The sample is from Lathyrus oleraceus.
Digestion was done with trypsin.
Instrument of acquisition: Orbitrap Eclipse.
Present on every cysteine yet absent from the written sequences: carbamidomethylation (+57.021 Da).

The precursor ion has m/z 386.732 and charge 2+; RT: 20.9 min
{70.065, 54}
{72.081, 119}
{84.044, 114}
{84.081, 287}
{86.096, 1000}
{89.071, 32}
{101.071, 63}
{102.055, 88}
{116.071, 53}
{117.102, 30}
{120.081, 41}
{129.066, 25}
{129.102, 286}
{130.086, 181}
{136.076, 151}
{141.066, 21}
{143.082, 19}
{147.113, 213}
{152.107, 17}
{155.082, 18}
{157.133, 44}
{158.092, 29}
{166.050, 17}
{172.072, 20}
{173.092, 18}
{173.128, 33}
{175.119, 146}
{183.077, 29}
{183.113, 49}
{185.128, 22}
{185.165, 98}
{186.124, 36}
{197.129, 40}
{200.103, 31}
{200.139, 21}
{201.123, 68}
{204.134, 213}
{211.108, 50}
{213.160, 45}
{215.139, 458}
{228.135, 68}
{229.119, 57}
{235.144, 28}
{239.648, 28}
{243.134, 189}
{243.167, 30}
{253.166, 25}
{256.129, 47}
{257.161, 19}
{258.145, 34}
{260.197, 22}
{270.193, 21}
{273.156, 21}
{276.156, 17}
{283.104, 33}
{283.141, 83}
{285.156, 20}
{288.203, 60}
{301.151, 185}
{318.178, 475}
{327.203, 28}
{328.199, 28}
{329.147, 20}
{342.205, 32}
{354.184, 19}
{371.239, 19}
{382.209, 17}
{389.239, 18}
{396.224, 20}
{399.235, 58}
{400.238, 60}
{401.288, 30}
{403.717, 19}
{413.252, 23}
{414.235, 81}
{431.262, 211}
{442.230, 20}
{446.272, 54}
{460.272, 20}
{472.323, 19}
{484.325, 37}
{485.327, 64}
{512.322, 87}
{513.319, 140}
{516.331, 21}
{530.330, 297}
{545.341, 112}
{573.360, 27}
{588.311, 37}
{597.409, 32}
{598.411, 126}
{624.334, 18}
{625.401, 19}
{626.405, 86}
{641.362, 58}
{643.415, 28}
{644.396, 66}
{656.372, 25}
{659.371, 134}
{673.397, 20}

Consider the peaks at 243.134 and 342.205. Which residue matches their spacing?
Peak-to-peak difference 99.071; matches valine (V), residue mass 99.068.

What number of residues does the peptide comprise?
It contains 7 residues.

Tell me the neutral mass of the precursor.
Evaluating 2 × (m/z − 1.00728) gives 771.449 Da.

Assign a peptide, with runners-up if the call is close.
LEVINGK
Probability correct: 99%

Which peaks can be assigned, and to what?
{"86.096": "imm(L/I)", "318.178": "y3", "215.139": "a2", "530.330": "y5", "84.081": "imm(K-NH3)", "129.102": "y1-H2O", "204.134": "y2", "147.113": "y1", "431.262": "y4", "243.134": "b2", "301.151": "y3-NH3", "130.086": "y1-NH3", "659.371": "y6", "72.081": "imm(V)", "84.044": "imm(E-H2O)", "185.165": "int(VI-CO)", "102.055": "imm(E)", "414.235": "y4-NH3", "201.123": "int(EV-CO)", "228.135": "int(IN)", "641.362": "y6-H2O", "229.119": "int(EV)", "211.108": "int(EV-H2O)", "213.160": "int(VI)", "186.124": "y2-H2O", "342.205": "b3", "327.203": "int(VIN)", "413.252": "y4-H2O", "200.139": "int(IN-CO)", "285.156": "int(ING)", "172.072": "int(NG)"}

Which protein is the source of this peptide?
Nuclear transport factor 2 domain-containing protein (KIW84_035797, A0A9D4Y338, Pisum sativum), residues 174 to 180.

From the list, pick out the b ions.
b2 and b3.

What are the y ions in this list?
y1, y2, y3, y4, y5 and y6.

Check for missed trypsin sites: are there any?
No.